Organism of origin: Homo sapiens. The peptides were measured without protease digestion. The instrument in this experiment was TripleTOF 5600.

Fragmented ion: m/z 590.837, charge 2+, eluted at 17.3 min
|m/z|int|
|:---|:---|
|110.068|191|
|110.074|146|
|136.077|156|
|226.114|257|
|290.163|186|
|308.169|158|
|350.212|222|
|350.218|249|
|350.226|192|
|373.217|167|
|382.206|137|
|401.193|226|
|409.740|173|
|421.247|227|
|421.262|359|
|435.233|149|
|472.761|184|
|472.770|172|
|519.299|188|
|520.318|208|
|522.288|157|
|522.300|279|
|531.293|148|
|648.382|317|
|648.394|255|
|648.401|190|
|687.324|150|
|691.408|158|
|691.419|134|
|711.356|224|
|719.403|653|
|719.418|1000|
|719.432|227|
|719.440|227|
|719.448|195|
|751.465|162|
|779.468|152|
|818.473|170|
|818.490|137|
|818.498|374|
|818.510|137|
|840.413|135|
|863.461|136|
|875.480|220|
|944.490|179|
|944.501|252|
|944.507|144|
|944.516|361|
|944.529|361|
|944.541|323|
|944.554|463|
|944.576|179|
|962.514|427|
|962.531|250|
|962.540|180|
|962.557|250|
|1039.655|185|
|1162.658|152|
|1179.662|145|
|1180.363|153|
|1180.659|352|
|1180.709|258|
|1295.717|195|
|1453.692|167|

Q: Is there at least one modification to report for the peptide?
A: No.

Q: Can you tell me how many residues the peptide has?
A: Number of residues: 13.

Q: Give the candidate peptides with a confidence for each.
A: LVHAVAGAVGSVT
Chance of being right: 0.99
Competing matches: none

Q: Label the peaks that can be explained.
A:
350.218,b3
421.262,b4
520.318,b5
648.382,b7
719.418,b8
818.490,b9
409.740,b9^2+
962.540,b11
944.529,b11-18
472.770,b11-18^2+
522.300,b12-18^2+
691.419,a8
1180.659,prec
308.169,VHA internal
110.074,imm(H)